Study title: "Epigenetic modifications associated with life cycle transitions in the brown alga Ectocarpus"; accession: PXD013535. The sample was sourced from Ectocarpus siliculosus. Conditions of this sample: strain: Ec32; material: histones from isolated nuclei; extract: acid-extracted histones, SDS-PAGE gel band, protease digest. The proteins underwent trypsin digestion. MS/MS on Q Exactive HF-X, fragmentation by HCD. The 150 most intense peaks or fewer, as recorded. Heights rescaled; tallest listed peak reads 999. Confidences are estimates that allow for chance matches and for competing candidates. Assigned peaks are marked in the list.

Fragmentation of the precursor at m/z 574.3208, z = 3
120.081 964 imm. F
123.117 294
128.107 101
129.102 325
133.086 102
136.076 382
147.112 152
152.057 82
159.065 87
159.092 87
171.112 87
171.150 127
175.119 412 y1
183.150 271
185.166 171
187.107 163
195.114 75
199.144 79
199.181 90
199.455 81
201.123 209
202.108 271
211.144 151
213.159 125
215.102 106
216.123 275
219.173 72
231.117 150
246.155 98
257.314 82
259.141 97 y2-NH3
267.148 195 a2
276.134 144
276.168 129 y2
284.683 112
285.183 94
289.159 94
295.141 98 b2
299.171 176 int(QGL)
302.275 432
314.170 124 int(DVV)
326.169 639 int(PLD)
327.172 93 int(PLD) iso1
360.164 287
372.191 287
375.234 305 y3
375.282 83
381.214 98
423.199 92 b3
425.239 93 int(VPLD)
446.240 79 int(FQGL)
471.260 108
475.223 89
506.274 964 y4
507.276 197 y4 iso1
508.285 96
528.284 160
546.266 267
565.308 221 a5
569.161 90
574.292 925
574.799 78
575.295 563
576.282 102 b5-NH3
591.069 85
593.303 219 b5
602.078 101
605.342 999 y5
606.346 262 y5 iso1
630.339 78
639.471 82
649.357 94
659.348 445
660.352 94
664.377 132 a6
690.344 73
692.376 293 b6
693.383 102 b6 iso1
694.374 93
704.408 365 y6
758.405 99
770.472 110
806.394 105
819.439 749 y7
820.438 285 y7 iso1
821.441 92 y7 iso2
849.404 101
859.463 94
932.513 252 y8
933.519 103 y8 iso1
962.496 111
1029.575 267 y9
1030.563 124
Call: FFQGLVPLDVVMVTR
P(correct): 99%
PTMs: none | Precursor mass error: +1.4 ppm | Bonds covered: 12 of 14 | Protein's organism: Ectocarpus siliculosus | Neutral mass: 1719.941 Da | Order taken from the database: G4-L5